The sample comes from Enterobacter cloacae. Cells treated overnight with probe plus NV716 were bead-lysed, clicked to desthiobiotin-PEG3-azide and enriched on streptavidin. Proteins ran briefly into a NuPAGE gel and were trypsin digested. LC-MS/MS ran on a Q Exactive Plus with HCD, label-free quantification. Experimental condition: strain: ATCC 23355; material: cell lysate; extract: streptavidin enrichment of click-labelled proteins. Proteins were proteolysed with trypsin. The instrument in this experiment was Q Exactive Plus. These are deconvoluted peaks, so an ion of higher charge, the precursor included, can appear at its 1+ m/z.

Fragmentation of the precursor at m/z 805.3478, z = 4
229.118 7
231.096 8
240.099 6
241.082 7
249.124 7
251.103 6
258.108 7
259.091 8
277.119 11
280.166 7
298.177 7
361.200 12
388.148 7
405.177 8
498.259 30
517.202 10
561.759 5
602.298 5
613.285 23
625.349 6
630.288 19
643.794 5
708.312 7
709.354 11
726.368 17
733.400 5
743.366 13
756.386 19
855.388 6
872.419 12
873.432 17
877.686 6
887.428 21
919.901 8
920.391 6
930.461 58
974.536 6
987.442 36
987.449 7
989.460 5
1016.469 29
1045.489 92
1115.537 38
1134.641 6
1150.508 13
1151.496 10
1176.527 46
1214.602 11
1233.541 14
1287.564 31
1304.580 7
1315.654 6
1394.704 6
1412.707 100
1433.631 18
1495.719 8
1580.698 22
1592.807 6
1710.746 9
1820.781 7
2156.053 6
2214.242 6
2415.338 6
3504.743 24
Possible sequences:
  YDTHLLEDYTEEEFEQMN(deam)GFIDHWR	firm
Elemental formula: C144H196N34O49S; Precursor mass error: +0.3 ppm; Share of listed intensity explained: 60%; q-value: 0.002; Measured neutral mass: 3217.362 Da; Residues whose order the peaks leave open: Y1-H4, T10-E11, W24-R25
Peaks accounted for:
229.118  ID internal
231.096  TE internal
240.099  EQ-H2O internal
241.082  EE-H2O internal
249.124  EF-CO internal
251.103  a2
258.108  EQ internal
259.091  EE internal
277.119  EF internal
361.200  y2
405.177  FEQ internal
498.259  y3
517.202  b4
602.298  a5
613.285  y4
630.288  b5
643.794  y10-H2O++
708.312  y11-H2O++
726.368  y5
743.366  b6
872.419  b7
873.432  y6
919.901  y14++
930.461  y7
987.442  b8
1045.489  y8
1150.508  b9
1176.527  y9
1233.541  b10-H2O
1287.564  y10-NH3
1304.580  y10
1433.631  y11
1580.698  y12
1820.781  y14-H2O